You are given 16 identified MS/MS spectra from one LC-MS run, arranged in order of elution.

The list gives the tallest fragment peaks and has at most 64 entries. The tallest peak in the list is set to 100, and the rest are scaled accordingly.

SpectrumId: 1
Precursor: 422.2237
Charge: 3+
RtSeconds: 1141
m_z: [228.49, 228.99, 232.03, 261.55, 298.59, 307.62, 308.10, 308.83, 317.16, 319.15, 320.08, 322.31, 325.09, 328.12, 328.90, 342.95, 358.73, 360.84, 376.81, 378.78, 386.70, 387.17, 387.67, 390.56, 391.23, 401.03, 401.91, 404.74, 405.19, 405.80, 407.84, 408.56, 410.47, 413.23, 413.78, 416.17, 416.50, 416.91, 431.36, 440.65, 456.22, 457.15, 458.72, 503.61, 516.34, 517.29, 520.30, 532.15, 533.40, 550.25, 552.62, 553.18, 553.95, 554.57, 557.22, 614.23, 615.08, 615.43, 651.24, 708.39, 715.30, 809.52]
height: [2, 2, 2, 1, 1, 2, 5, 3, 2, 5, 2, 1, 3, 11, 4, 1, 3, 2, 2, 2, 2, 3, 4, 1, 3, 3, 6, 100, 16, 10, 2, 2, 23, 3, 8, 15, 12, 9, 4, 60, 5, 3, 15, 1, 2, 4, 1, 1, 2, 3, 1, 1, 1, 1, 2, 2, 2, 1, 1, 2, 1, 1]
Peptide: (+304.21)-GSTTGTHSGR
Conf.: 90%
Elemental formula: C44[13C]7H86N16[15N]2O19
Theoretical neutral mass: 1263.6492 Da
Neutral mass: 1263.649 Da
Order not fixed by the main ion series: G1-T3, G9-R10
Annotated peaks:
404.74,b6++
416.17,precursor-H2O+++
456.22,y4
319.15,y3
517.29,b8++
550.25,b3
614.23,y6
307.62,y6++
557.22,y5

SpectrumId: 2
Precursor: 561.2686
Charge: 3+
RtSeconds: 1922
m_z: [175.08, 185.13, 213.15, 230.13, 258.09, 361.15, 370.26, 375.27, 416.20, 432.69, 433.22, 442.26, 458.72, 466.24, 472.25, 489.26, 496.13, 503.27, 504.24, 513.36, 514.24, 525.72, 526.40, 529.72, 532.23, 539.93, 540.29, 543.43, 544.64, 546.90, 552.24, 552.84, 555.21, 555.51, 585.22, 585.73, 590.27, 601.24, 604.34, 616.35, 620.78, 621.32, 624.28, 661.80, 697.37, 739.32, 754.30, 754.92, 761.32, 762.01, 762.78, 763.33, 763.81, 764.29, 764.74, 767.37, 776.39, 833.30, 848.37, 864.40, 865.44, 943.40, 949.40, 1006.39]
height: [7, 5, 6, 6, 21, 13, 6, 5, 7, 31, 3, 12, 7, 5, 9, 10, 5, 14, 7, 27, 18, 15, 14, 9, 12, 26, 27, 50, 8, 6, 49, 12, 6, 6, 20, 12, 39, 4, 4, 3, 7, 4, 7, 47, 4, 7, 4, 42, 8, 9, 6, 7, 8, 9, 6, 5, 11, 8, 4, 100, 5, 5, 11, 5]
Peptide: (+304.21)-HAPEGM(+15.99)DSAAYGR
Conf.: 90%
Elemental formula: C64[13C]7H109N19[15N]2O24S
Theoretical neutral mass: 1680.7851 Da
Neutral mass: 1680.784 Da
Order not fixed by the main ion series: P3-D7, S8-A9, A10-G12
Annotated peaks:
513.36,b2
585.22,y11++
361.15,y7-H2O++ or b4-H2O++
442.26,b1
529.72,b7++
472.25,y9++ or b6++
620.78,y12++
175.08,y1
624.28,y6
466.24,y4
754.30,b12++

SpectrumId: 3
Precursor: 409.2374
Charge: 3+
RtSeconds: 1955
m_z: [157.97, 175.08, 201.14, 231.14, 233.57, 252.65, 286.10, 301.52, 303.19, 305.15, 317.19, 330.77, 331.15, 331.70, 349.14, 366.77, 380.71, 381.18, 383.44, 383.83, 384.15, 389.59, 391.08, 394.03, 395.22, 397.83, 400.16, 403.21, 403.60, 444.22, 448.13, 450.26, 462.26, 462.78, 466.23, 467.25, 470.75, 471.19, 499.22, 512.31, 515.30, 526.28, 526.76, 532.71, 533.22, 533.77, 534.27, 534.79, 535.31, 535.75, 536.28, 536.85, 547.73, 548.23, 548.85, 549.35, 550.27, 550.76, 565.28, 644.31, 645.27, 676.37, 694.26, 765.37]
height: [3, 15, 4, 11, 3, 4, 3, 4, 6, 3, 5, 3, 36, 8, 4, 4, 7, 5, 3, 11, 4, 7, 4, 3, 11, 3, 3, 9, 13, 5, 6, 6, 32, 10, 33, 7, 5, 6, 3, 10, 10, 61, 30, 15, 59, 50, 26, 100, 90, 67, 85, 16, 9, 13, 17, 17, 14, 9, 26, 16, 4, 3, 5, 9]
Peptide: (+304.21)-RAEVYQR
Conf.: 99%
Elemental formula: C47[13C]7H89N15[15N]2O15
Theoretical neutral mass: 1224.6900 Da
Neutral mass: 1224.690 Da
Order not fixed by the main ion series: none
Annotated peaks:
526.28,b6++
331.15,b3++
466.23,y3
462.26,b5++
565.28,y4
644.31,b3-NH3
175.08,y1
403.60,precursor-H2O+++
231.14,b1++
515.30,b2-NH3
765.37,y6
380.71,b4++
467.25,y3 M+1
303.19,y2
694.26,y5
645.27,b3-NH3 M+1
286.10,y2-NH3

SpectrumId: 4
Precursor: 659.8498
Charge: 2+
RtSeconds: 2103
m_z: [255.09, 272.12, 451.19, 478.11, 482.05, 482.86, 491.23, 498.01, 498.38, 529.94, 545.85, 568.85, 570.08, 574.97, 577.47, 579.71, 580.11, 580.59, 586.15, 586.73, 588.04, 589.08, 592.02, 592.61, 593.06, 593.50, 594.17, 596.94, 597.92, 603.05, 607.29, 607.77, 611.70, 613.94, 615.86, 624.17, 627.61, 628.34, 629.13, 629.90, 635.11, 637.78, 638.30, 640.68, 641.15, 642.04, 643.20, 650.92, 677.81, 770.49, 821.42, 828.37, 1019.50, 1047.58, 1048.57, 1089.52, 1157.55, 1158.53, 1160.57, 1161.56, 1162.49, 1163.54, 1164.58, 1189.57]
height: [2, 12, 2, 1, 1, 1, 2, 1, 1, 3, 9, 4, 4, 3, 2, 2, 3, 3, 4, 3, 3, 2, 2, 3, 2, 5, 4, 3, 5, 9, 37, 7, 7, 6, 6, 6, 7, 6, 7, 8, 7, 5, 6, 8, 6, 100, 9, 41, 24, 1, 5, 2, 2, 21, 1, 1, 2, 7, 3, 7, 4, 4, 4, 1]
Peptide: (+304.21)-GETASAPEPR
Conf.: 99%
Elemental formula: C49[13C]7H92N14[15N]2O20
Theoretical neutral mass: 1317.6849 Da
Neutral mass: 1317.685 Da
Order not fixed by the main ion series: G1-A6, P7-E8, P9-R10
Annotated peaks:
650.92,precursor-H2O++
1047.58,b8
272.12,y2
638.30,y6-H2O
821.42,b6
255.09,y2-NH3
1048.57,b8 M+1

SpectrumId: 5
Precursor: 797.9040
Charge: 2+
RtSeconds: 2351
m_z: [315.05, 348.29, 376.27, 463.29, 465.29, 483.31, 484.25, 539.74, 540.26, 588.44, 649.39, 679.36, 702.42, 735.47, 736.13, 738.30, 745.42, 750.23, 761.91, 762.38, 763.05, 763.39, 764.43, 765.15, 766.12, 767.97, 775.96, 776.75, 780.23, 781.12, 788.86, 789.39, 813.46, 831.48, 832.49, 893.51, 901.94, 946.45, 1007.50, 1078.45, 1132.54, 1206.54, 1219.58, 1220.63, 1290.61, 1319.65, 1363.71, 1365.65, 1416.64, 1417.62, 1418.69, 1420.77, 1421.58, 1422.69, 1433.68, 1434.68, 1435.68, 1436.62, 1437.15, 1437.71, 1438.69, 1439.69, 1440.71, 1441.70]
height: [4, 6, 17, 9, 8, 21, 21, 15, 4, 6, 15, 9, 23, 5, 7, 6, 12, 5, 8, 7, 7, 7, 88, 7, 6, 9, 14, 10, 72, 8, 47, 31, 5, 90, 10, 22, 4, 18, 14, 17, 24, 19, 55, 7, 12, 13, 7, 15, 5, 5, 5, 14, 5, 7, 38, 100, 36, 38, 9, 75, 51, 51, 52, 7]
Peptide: (+304.21)-ASGEDENAQLTR
Conf.: 99%
Elemental formula: C58[13C]7H108N18[15N]2O26
Theoretical neutral mass: 1593.7919 Da
Neutral mass: 1593.793 Da
Order not fixed by the main ion series: G3-E4
Annotated peaks:
831.48,y7
764.43,b5
1219.58,y11
788.86,precursor-H2O++
1132.54,y10
702.42,y6
893.51,b6
1206.54,b9
946.45,y8
376.27,b1
1078.45,b8
649.39,b4
1420.77,b11
1007.50,b7
1319.65,b10
832.49,y7 M+1
463.29,b2
1220.63,y11 M+1
588.44,y5
348.29,a1
1421.58,b11 M+1
813.46,y7-H2O

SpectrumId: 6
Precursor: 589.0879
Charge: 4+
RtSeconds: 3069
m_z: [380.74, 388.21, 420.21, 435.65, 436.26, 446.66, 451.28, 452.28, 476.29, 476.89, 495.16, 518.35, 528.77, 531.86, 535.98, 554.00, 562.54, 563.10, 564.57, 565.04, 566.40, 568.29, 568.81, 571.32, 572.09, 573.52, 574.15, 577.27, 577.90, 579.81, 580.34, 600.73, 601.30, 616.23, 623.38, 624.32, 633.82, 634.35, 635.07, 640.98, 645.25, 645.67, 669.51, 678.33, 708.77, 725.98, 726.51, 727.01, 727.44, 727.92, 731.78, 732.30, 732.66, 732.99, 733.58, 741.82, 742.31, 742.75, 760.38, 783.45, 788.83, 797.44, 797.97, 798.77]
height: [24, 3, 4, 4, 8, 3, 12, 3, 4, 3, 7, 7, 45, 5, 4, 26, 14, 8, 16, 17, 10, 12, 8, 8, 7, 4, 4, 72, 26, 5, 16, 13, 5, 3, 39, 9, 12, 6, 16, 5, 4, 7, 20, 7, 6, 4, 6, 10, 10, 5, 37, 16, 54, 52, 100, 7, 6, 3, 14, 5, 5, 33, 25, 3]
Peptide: (+304.21)-DK(+304.21)VSDLAQQHGDK(+304.21)
Conf.: 99%
Elemental formula: C83[13C]21H172N22[15N]6O32
Theoretical neutral mass: 2352.3219 Da
Neutral mass: 2352.322 Da
Order not fixed by the main ion series: K2-D5
Annotated peaks:
733.58,b8++
577.27,b5++
623.38,y3
797.44,b9++
380.74,y4++
669.51,b7++
760.38,y4
600.73,y8++
633.82,b6++
451.28,y1
566.40,y2
624.32,y3 M+1
420.21,b1
452.28,y1 M+1

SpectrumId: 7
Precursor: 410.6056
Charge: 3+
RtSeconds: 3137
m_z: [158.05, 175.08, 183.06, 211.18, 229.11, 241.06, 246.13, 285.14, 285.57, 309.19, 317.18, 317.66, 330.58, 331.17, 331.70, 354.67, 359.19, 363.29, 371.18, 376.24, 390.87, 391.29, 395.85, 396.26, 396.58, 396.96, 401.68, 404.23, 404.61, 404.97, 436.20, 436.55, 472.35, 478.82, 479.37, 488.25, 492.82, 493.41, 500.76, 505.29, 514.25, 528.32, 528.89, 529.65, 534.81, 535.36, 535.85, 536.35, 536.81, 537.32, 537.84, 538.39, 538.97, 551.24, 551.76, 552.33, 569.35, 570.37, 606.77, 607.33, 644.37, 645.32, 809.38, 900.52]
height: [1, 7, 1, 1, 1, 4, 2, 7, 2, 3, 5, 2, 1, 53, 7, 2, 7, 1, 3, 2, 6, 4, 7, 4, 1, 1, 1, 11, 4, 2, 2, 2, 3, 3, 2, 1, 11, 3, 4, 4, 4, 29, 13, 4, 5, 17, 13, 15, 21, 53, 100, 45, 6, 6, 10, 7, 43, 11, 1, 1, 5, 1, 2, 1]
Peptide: (+304.21)-VTRPLLAR
Conf.: 99%
Elemental formula: C49[13C]7H101N15[15N]2O13
Theoretical neutral mass: 1228.7940 Da
Neutral mass: 1228.795 Da
Order not fixed by the main ion series: none
Annotated peaks:
331.17,b3++
569.35,y5
528.32,b7++
404.23,b1
570.37,y5 M+1
492.82,b6++
175.08,y1
285.14,y5++
359.19,y3
644.37,b3-NH3
505.29,b2
472.35,y4
246.13,y2
645.32,b3-NH3 M+1

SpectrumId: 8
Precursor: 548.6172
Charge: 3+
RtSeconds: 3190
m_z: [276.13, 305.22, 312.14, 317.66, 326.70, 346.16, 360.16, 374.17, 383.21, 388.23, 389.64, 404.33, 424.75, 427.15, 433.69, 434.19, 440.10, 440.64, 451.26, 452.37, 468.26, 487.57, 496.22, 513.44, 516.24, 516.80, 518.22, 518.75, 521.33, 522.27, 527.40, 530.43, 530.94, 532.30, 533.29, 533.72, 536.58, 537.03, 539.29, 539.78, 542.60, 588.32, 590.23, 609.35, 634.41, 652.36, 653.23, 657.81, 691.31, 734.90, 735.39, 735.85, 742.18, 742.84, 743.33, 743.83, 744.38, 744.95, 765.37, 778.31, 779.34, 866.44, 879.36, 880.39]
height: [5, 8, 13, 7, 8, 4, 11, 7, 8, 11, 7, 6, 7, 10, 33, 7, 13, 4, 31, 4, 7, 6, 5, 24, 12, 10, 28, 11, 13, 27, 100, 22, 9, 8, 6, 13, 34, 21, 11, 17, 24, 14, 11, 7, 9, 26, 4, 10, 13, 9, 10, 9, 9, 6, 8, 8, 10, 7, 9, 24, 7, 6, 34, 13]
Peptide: (+304.21)-VM(+15.99)TLTSTYDHR
Conf.: 99%
Elemental formula: C64[13C]7H115N17[15N]2O23S
Theoretical neutral mass: 1642.8309 Da
Neutral mass: 1642.830 Da
Order not fixed by the main ion series: M2-T3
Annotated peaks:
879.36,y7
433.69,b5++
652.36,b3
542.60,precursor-H2O+++
778.31,y6
440.10,y7++
880.39,y7 M+1
691.31,y5
312.14,y2
590.23,y4
518.75,b7-H2O++
735.39,b10++
427.15,y3
657.81,b9-H2O++
765.37,b4
609.35,b8++
468.26,b6-H2O++
389.64,y6++
424.75,b5-H2O++
779.34,y6 M+1
404.33,b1
866.44,b5
346.16,y5++
653.23,b3 M+1

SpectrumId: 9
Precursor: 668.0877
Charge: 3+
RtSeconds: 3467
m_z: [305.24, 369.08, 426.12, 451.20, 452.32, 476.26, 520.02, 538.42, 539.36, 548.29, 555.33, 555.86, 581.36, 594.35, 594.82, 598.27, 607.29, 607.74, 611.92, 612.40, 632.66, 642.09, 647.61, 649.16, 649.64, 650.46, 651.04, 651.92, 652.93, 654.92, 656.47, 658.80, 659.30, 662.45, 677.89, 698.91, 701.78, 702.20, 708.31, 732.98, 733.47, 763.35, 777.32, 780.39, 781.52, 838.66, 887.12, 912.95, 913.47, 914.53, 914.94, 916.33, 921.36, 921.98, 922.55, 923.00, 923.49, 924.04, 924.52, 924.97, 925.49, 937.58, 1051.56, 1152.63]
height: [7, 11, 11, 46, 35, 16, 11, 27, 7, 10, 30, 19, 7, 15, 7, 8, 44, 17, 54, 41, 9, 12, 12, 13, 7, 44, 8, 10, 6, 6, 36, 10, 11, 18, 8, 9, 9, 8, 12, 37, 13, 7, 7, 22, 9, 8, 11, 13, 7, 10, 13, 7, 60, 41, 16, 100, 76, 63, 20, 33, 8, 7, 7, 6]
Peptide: (+304.21)-K(+304.21)ITSALNQSK(+304.21)
Conf.: 99%
Elemental formula: C70[13C]21H159N17[15N]6O25
Theoretical neutral mass: 2001.2404 Da
Neutral mass: 2001.241 Da
Order not fixed by the main ion series: K1-I2, N7-Q8
Annotated peaks:
923.49,a3
611.92,b6++
451.20,y1
732.98,b8++
555.33,b5++
538.42,y2
780.39,y4
476.26,b3++
520.02,b4++
781.52,y4 M+1
539.36,y2 M+1
1051.56,y7
763.35,y4-NH3
1152.63,y8

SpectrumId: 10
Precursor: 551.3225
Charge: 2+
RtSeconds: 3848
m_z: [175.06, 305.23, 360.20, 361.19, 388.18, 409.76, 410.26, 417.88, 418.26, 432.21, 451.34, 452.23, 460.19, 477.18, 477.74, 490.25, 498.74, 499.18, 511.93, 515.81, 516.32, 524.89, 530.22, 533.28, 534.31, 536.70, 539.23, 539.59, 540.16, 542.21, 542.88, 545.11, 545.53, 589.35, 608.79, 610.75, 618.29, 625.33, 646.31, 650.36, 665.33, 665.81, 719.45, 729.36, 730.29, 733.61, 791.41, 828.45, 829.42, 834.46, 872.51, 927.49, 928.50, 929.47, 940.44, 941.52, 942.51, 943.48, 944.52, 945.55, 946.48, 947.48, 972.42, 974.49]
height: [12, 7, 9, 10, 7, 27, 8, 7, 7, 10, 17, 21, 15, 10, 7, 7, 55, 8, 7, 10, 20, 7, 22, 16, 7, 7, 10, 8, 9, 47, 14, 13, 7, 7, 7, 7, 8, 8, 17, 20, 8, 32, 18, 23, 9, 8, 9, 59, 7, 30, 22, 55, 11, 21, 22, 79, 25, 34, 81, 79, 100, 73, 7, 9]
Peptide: (+304.21)-FGYGVVR
Conf.: 85%
Other possibilities: anything else, probability 15%
Elemental formula: C46[13C]7H81N11[15N]2O12
Theoretical neutral mass: 1100.6303 Da
Neutral mass: 1100.630 Da
Order not fixed by the main ion series: G2-G4
Annotated peaks:
828.45,b5
927.49,b6
542.21,precursor-H2O++
729.36,b4
452.23,b1
650.36,y6
175.06,y1
928.50,b6 M+1
730.29,b4 M+1
829.42,b5 M+1

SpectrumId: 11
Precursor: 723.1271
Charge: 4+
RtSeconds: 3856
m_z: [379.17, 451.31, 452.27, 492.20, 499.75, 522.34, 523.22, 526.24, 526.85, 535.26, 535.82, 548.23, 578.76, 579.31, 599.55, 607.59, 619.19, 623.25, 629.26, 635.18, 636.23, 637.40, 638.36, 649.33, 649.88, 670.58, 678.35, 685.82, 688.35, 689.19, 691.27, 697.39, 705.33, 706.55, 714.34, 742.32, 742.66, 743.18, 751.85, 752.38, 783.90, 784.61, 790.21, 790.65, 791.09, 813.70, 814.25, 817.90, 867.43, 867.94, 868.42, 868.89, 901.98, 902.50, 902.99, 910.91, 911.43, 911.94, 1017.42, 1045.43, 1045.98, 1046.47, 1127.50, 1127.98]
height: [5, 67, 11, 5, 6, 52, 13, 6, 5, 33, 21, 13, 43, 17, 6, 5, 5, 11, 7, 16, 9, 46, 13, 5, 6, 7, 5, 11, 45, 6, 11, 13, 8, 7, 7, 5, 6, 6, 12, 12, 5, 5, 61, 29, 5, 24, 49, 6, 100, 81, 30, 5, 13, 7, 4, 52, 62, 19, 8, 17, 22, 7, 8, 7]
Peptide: (+304.21)-HAEDLQALDTHVVSPDGYDAK(+304.21)
Conf.: 99%
Elemental formula: C114[13C]14H199N29[15N]4O42
Theoretical neutral mass: 2888.4801 Da
Neutral mass: 2888.479 Da
Order not fixed by the main ion series: H1-D4, L5-Q6, A7-D9, T10-V12, S14-D16
Annotated peaks:
867.43,b13++
451.31,y1
790.21,b19+++
522.34,y2
910.91,y14++ or b14++
637.40,y3
578.76,b13+++ or y8++
535.26,b7++ or y7++
1045.98,b17++
638.36,y3 M+1
523.22,y2 M+1
697.39,b17+++
901.98,b14-H2O++ or y14-H2O++
751.85,b18+++
452.27,y1 M+1
1017.42,b16++
499.75,b6++
817.90,b12++
649.33,b9++
379.17,b4++

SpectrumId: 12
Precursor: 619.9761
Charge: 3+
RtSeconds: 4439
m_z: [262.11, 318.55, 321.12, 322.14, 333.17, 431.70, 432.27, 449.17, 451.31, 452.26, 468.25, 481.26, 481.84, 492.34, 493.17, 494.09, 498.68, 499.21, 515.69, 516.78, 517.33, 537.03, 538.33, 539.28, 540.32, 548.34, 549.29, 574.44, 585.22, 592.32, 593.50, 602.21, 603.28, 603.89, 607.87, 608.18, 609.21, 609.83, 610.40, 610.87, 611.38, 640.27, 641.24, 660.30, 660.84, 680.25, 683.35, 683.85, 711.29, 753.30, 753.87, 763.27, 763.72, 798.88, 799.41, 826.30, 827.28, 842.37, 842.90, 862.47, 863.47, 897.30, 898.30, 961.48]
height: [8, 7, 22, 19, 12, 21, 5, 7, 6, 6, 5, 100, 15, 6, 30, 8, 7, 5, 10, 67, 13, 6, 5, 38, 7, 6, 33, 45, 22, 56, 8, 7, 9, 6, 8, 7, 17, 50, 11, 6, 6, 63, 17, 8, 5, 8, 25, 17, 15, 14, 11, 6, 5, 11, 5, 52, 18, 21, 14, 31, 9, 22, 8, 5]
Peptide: (+304.21)-YAPPEVADAFC(+57.02)ASR
Conf.: 99%
Elemental formula: C76[13C]7H125N19[15N]2O25S
Theoretical neutral mass: 1856.9052 Da
Neutral mass: 1856.906 Da
Order not fixed by the main ion series: P3-E5
Annotated peaks:
481.26,b6++
516.78,b7++
640.27,y5
826.30,y7
609.83,b9++
574.44,b8++
539.28,b2
862.47,b5
493.17,y4
683.35,b10++
897.30,y8
842.37,b13++
431.70,b5++
827.28,y7 M+1
641.24,y5 M+1
711.29,y6
333.17,y3
798.88,b12++
863.47,b5 M+1
898.30,y8 M+1
262.11,y2
660.30,y12++
494.09,y4 M+1
540.32,b2 M+1
449.17,y8++
498.68,y9++
763.27,b11++
961.48,b6
468.25,b1

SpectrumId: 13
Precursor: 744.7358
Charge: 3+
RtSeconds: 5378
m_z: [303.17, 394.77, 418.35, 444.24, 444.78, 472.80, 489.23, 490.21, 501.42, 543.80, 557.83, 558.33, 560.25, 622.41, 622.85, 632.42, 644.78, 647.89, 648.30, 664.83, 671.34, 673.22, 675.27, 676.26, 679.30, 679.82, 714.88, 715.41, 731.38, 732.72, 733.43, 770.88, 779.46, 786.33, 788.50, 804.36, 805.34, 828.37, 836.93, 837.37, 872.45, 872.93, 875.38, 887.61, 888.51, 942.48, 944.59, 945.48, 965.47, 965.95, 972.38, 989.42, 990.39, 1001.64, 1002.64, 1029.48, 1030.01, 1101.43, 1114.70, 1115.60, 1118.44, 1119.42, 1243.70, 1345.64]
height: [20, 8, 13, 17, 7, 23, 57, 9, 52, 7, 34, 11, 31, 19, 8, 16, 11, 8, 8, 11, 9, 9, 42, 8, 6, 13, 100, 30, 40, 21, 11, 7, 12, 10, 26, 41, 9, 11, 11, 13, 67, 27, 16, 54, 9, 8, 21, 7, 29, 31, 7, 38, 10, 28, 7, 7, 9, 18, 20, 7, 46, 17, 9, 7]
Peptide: (+304.21)-ITLVGVGGIENAEDAWQR
Conf.: 99%
Elemental formula: C92[13C]7H159N25[15N]2O31
Theoretical neutral mass: 2231.1871 Da
Neutral mass: 2231.186 Da
Order not fixed by the main ion series: T2-L3
Annotated peaks:
714.88,b12++
872.45,b15++
489.23,y3
887.61,b6
501.42,b8++ or b2-H2O
1118.44,y9
675.27,y5
804.36,y6
731.38,b4
989.42,y8
557.83,b9++
560.25,y4
965.95,b16++
1001.64,b8
788.50,b5
472.80,b7++
944.59,b7
303.17,y2
1114.70,b9
622.41,b10++
1101.43,y9-NH3
444.24,b6++
1119.42,y9 M+1
875.38,y7
632.42,b3
837.37,b14++
679.82,b11++
418.35,b1
779.46,b13++
644.78,y11++
786.33,y6-H2O
990.39,y8 M+1
673.22,y12++
490.21,y3 M+1
888.51,b6 M+1
805.34,y6 M+1
1030.01,b17++
1243.70,b10
676.26,y5 M+1
394.77,b5++
972.38,y8-NH3
1115.60,b9 M+1
1345.64,y12
1002.64,b8 M+1
945.48,b7 M+1

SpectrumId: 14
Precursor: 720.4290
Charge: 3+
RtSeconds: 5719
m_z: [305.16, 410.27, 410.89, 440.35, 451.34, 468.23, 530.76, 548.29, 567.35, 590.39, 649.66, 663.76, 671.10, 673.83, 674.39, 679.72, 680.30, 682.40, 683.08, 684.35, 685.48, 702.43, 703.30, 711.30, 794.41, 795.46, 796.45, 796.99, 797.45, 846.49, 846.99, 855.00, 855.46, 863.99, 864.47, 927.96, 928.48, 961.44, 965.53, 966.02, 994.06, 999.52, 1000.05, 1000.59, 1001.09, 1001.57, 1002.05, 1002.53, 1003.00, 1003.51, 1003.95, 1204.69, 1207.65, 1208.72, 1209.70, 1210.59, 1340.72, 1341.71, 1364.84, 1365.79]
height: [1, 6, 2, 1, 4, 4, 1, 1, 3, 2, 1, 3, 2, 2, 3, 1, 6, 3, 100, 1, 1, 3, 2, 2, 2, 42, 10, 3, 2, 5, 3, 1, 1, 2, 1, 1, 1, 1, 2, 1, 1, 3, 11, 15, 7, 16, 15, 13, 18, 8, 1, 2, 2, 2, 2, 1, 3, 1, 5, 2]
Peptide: (+304.21)-YVLDPSVFDVLRK(+304.21)
Conf.: 99%
Elemental formula: C89[13C]14H165N19[15N]4O26
Theoretical neutral mass: 2158.2647 Da
Neutral mass: 2158.265 Da
Order not fixed by the main ion series: P5-D9, V10-R12
Annotated peaks:
683.08,y9++
795.46,b4
796.45,b4 M+1
410.27,y4++
680.30,b3
1364.84,y9
468.23,b1
451.34,y1
702.43,y3-H2O
567.35,b2
1340.72,b9
796.99,y11++
1365.79,y9 M+1
703.30,y3-H2O M+1
1341.71,b9 M+1

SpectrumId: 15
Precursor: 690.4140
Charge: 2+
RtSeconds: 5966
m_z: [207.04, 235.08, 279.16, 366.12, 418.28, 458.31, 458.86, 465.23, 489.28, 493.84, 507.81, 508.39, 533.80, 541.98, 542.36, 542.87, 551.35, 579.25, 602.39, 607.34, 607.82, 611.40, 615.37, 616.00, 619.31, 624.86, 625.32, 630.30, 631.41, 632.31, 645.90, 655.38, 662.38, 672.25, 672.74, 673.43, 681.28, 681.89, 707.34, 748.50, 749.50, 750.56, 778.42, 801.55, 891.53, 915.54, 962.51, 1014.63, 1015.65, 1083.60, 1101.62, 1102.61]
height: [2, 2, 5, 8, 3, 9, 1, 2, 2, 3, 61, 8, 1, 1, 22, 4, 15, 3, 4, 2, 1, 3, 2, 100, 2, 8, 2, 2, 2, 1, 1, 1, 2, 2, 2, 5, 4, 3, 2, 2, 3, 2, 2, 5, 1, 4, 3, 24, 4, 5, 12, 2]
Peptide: (+304.21)-LALAQNVSFL
Conf.: 99%
Elemental formula: C58[13C]7H107N13[15N]2O17
Theoretical neutral mass: 1378.8145 Da
Neutral mass: 1378.813 Da
Order not fixed by the main ion series: F9-L10
Annotated peaks:
1014.63,b7
1101.62,b8
366.12,y3
801.55,b5
673.43,b4
279.16,y2
1083.60,b8-H2O
1015.65,b7 M+1
915.54,b6
602.39,b3
962.51,y9
418.28,b1
579.25,y5
778.42,y7
1102.61,b8 M+1
465.23,y4
489.28,b2
655.38,b4-H2O

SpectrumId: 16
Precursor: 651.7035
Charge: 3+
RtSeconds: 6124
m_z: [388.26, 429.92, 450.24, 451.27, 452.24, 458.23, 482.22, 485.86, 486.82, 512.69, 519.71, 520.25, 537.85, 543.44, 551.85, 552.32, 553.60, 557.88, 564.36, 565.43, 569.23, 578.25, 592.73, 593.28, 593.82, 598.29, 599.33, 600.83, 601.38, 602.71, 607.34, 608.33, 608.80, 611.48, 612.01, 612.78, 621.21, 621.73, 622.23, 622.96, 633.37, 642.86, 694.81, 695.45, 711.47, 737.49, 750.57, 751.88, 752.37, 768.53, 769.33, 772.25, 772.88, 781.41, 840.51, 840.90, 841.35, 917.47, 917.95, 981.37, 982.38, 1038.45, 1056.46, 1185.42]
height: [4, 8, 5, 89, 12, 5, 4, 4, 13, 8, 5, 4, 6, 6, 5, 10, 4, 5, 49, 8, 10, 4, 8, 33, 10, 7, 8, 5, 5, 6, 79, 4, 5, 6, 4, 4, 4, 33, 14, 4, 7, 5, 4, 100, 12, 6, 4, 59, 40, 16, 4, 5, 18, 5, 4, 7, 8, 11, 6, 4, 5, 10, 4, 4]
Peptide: (+304.21)-FVDDSLGFGFLK(+304.21)
Conf.: 99%
Elemental formula: C81[13C]14H143N15[15N]4O24
Theoretical neutral mass: 1952.0904 Da
Neutral mass: 1952.089 Da
Order not fixed by the main ion series: F1-D4
Annotated peaks:
695.45,b10++
451.27,y1
564.36,y2
752.37,b11++
621.73,b9++
593.28,b8++
768.53,y4
486.82,y6++
711.47,y3
1038.45,b7
565.43,y2 M+1
543.44,y7++
519.71,b7++
781.41,b4

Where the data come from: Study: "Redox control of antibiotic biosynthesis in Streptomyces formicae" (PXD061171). Sample from Streptomyces formicae. Experimental condition: material: whole-cell biomass; medium: SFM agar; time: 5 days growth. Protease used: trypsin. Instrument: Orbitrap Eclipse; fragmentation: CID. Fragment masses are of low resolution, good to about 0.5 m/z.